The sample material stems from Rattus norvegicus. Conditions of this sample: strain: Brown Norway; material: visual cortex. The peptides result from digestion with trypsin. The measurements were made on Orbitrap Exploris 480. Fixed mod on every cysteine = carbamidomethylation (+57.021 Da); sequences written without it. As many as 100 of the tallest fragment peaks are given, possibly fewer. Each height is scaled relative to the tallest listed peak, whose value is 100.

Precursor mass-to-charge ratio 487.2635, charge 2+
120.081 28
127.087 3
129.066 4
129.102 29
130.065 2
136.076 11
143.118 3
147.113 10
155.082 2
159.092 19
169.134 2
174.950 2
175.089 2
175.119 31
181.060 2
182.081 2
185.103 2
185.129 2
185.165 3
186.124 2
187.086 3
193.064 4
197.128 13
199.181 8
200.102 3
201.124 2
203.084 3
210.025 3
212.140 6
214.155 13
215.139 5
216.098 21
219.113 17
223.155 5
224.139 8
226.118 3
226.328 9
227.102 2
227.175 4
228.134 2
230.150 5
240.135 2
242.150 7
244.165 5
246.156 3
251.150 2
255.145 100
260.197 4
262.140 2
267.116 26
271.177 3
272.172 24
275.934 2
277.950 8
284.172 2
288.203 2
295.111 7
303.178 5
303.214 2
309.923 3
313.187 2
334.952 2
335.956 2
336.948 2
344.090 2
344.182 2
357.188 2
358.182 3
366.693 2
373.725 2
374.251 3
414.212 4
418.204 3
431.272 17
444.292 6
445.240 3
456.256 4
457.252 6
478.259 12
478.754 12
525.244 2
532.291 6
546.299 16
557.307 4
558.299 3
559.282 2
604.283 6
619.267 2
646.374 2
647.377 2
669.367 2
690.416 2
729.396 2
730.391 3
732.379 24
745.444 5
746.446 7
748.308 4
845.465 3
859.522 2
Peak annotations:
- y1-H2O, 129.102
- y6, 732.379
- imm W, 159.092
- y4, 431.272
- y5, 546.299
- a2, 214.155
- p-H2O²⁺, 478.259
- p-NH3²⁺, 478.754
- y1, 147.113
- b2-H2O, 224.139
- b2, 242.150
- b7²⁺, 414.212
- y3, 374.251
- y6-NH3²⁺, 358.182
- y7, 845.465
- y6²⁺, 366.693
- b4-H2O, 525.244
- y2, 303.214
Hits:
  QLWDGARK (99%)
Mods: none | Theoretical neutral mass: 972.5141 Da | Precursor error: -1.7 ppm | Share of listed intensity explained: 26% | Bond coverage: 7 of 7 | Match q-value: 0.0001 | Organism: Rattus norvegicus | Neutral mass: 972.512 Da | Stretches of unproven order: none